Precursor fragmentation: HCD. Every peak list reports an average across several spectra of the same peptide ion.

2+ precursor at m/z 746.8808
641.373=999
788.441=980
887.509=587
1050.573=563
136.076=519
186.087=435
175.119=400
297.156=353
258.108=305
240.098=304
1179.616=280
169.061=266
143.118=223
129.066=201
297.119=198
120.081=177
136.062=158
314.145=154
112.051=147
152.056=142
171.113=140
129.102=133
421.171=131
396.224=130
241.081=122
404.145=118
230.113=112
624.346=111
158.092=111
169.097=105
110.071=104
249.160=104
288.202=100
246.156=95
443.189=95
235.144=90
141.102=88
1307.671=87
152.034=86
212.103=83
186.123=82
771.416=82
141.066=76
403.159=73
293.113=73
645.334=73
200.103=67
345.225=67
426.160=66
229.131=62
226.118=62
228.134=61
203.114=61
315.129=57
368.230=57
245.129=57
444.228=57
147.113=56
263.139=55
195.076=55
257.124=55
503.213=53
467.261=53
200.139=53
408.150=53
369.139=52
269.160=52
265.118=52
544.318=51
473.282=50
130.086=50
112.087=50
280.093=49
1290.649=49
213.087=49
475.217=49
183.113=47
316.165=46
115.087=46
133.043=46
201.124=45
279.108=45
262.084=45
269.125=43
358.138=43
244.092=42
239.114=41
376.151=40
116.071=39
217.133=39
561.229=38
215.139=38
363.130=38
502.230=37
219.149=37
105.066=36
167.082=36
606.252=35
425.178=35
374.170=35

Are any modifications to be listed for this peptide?
No, there is none to report.

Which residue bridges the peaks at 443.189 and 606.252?
For a gap of 163.063, the match is tyrosine (Y), with residue mass 163.063.

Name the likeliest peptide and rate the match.
GQQEYVFPAQVAR
Confidence: 0.99
Could also be: n/a

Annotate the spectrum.
imm. R-NH3 = 112.087, imm. F = 120.081, imm. Y = 136.076, internal-PA-CO = 141.102, internal-VA-CO = 143.118, a2 = 158.092, b2-NH3 = 169.061, internal-PA = 169.097, internal-VA = 171.113, y1 = 175.119, b2 = 186.087, internal-AQ = 200.103, internal-QV-CO = 200.139, internal-FP-CO = 217.133, internal-QV = 228.134, y2-NH3 = 229.131, internal-QE-CO = 230.113, internal-YV-CO = 235.144, internal-QE-H2O = 240.098, internal-FP = 245.129, y2 = 246.156, internal-QQ = 257.124, internal-QE = 258.108, internal-YV = 263.139, internal-EY-CO = 265.118, internal-EY = 293.113, b3-NH3 = 297.119, internal-PAQ = 297.156, b3 = 314.145, internal-FPA = 316.165, y3 = 345.225, internal-PAQV = 396.224, internal-QEY-H2O = 403.159, internal-QEY = 421.171, b4-H2O = 425.178, b4-NH3 = 426.160, b4 = 443.189, internal-FPAQ = 444.228, internal-PAQVA = 467.261, y4 = 473.282, y5 = 544.318, b5 = 606.252, y6-NH3 = 624.346, y6 = 641.373, y11-H2O(2+) = 645.334, y7-NH3 = 771.416, y7 = 788.441, y8 = 887.509, y9 = 1050.573, y10 = 1179.616, y11-NH3 = 1290.649, y11 = 1307.671

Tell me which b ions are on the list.
b2, b3, b4 and b5.